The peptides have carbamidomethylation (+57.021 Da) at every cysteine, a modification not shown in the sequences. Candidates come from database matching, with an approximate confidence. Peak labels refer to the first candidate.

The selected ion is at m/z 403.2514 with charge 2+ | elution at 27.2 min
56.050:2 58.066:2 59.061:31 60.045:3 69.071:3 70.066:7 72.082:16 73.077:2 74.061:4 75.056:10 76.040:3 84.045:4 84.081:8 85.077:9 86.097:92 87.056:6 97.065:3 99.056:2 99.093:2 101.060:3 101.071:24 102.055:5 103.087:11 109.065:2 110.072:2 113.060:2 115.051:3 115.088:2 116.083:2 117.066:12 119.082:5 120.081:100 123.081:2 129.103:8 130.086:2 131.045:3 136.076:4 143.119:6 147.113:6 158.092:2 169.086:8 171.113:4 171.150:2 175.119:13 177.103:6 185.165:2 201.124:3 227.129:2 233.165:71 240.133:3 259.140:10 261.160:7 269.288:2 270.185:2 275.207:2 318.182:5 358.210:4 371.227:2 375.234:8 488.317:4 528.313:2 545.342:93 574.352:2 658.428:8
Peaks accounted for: {"y1 +R": 175.119, "y3 +VT": 375.234, "y4 +I": 488.317, "y5 +G": 545.342, "y6 +I": 658.428, "b2 +FI": 261.160, "b3 +G": 318.182, "y1-NH3": 158.092, "y2-NH3": 259.140, "y3-NH3": 358.210, "y5-NH3": 528.313, "a2": 233.165, "IG-CO internal": 143.119, "IG internal": 171.113, "VT internal": 201.124, "GIVT internal": 371.227, "imm. V": 72.082, "imm. T": 74.061, "imm. L/I": 86.097, "imm. F": 120.081}
Shortlist:
* FIGIVTR - near certain
Mass error: +3.1 ppm | Bond coverage: 5 of 6 | Protein: CBS domain protein (ANACAC_02777, B0MGQ8) | Location: 115-121 | Organism: Anaerostipes caccae | Precursor neutral mass: 804.488 Da | Residues the ladder does not order: V5-T6

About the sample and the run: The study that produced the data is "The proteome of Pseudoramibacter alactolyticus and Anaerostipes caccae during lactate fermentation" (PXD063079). The study's record names Anaerostipes caccae and Pseudoramibacter alactolyticus. Sample conditions: material: cells; time: mid-exponential phase. Protease: trypsin. Mass spectrometer: Q Exactive. Fragmentation method: HCD.